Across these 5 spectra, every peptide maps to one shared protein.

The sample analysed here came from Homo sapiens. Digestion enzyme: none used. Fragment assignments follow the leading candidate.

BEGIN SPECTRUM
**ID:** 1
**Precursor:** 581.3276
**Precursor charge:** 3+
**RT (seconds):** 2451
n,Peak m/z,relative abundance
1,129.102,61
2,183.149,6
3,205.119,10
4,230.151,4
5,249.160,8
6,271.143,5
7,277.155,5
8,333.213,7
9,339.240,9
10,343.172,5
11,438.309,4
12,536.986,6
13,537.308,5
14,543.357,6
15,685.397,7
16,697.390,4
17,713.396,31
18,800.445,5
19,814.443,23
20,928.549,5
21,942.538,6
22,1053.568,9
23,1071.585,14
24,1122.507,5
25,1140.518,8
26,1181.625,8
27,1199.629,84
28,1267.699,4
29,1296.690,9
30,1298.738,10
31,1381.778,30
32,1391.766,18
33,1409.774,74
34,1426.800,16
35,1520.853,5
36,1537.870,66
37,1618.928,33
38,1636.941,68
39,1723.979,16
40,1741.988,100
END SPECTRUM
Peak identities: 205.119 -> y2, 333.213 -> y3, 800.445 -> y7, 928.549 -> y8, 343.172 -> b3, 713.396 -> b7, 814.443 -> b8, 942.538 -> b9, 1071.585 -> b10, 1199.629 -> b11, 1296.690 -> b12, 1409.774 -> b13, 1537.870 -> b14, 1636.941 -> b15, 1053.568 -> b10-18, 1181.625 -> b11-18, 1391.766 -> b13-18, 1520.853 -> b14-17, 1618.928 -> b15-18, 685.397 -> a7, 1381.778 -> a13, 1741.988 -> parent, 230.151 -> int(TK), 339.240 -> int(PLK), 438.309 -> int(PLKV)
Call: RADLSGITKEQPLKVS
Probability correct: 0.90

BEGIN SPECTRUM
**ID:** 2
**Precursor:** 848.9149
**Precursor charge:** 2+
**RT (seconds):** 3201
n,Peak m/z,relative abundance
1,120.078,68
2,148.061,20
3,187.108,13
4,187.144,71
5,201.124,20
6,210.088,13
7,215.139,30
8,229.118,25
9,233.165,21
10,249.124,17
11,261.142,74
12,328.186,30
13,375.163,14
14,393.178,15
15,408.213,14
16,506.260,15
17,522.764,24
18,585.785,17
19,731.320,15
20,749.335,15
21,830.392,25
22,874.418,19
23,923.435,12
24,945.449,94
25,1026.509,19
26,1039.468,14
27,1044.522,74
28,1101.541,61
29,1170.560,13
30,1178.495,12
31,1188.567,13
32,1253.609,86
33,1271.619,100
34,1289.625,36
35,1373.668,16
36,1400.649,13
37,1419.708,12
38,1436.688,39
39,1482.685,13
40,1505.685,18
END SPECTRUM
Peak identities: 148.061 -> y1, 261.142 -> y2, 408.213 -> y3, 1482.685 -> y14, 215.139 -> b2, 874.418 -> b8, 945.449 -> b9, 1044.522 -> b10, 522.764 -> b10^2, 1101.541 -> b11, 1188.567 -> b12, 1289.625 -> b13, 1436.688 -> b14, 1026.509 -> b10-18, 1170.560 -> b12-18, 585.785 -> b12-18^2, 1271.619 -> b13-18, 187.144 -> a2, 201.124 -> int(ID-28), 229.118 -> int(ID), 249.124 -> int(TF), 393.178 -> int(GSTF)
Call: TIDEKGTEAVGSTFLE
Probability correct: 0.99

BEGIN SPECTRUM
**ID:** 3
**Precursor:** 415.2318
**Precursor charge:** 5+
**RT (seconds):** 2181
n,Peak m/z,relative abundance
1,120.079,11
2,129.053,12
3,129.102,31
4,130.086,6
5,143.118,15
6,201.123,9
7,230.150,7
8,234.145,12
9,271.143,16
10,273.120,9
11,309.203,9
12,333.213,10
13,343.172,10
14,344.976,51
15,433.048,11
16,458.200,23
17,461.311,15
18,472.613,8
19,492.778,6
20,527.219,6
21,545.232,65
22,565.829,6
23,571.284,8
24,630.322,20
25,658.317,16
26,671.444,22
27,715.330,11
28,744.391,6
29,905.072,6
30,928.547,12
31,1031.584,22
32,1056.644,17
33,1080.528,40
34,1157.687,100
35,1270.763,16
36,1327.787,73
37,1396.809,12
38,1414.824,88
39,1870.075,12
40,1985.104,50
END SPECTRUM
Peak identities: 234.145 -> y2, 333.213 -> y3, 461.311 -> y4, 671.444 -> y6, 928.547 -> y8, 1056.644 -> y9, 1157.687 -> y10, 1270.763 -> y11, 1327.787 -> y12, 1414.824 -> y13, 1870.075 -> y17, 1985.104 -> y18, 545.232 -> b5, 273.120 -> b5^2, 658.317 -> b6, 129.102 -> y1-18, 130.086 -> y1-17, 1396.809 -> y13-18, 527.219 -> b5-18, 630.322 -> a6, 201.123 -> int(LS), 230.150 -> int(TK), 343.172 -> int(DRA), 458.200 -> int(DRAD)
Call: SDRADLSGITKEQPLKVSK
Probability correct: 0.99

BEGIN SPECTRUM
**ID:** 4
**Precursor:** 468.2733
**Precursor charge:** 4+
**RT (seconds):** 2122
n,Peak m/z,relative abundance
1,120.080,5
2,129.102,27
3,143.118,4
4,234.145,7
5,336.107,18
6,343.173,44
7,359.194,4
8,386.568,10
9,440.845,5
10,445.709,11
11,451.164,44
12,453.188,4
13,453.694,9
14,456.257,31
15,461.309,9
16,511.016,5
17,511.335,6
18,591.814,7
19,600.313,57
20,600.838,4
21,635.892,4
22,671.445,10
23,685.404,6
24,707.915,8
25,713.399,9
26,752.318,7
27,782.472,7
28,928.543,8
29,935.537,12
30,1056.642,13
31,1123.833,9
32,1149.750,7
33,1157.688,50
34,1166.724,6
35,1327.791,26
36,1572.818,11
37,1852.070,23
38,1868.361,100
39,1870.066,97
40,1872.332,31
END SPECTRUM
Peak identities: 234.145 -> y2, 461.309 -> y4, 671.445 -> y6, 928.543 -> y8, 1056.642 -> y9, 1157.688 -> y10, 386.568 -> y10^3, 635.892 -> y11^2, 1327.791 -> y12, 707.915 -> y13^2, 343.173 -> b3, 456.257 -> b4, 600.313 -> b6, 713.399 -> b7, 129.102 -> y1-18, 782.472 -> y7-17, 591.814 -> b11-17^2, 685.404 -> a7, 935.537 -> parent^2, 1870.066 -> parent, 359.194 -> int(TKE)
Call: RADLSGITKEQPLKVSK
Probability correct: 0.99

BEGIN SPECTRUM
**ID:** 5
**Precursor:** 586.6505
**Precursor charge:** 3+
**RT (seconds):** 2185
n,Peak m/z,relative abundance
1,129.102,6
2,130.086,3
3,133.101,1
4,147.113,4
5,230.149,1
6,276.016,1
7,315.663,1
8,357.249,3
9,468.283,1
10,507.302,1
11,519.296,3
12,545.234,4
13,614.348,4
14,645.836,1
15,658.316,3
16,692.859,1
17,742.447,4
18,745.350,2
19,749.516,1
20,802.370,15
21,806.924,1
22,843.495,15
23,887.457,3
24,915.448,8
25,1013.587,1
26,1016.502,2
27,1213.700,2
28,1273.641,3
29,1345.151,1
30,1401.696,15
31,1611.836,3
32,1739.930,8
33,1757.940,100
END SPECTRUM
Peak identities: 147.113 -> y1, 357.249 -> y3, 614.348 -> y5, 742.447 -> y6, 843.495 -> y7, 507.302 -> y9^2, 519.296 -> y14^3, 545.234 -> b5, 658.316 -> b6, 745.350 -> b7, 802.370 -> b8, 915.448 -> b9, 1016.502 -> b10, 1273.641 -> b12, 1401.696 -> b13, 1611.836 -> b15, 129.102 -> y1-18, 130.086 -> y1-17, 468.283 -> y4-17, 887.457 -> a9, 1757.940 -> parent, 230.149 -> int(TK)
Call: SDRADLSGITKEQPLK
Probability correct: 0.99

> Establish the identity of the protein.
Alpha-1-antiproteinase (SERPINA1, P34955, Bos taurus).

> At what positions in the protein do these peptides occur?
SDRADLSGITKEQPLK (335-350), SDRADLSGITKEQPLKVSK (335-353), RADLSGITKEQPLKVS (337-352), RADLSGITKEQPLKVSK (337-353), TIDEKGTEAVGSTFLE (361-376).

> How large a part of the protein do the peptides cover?
35 of the 416 residues, or 8%.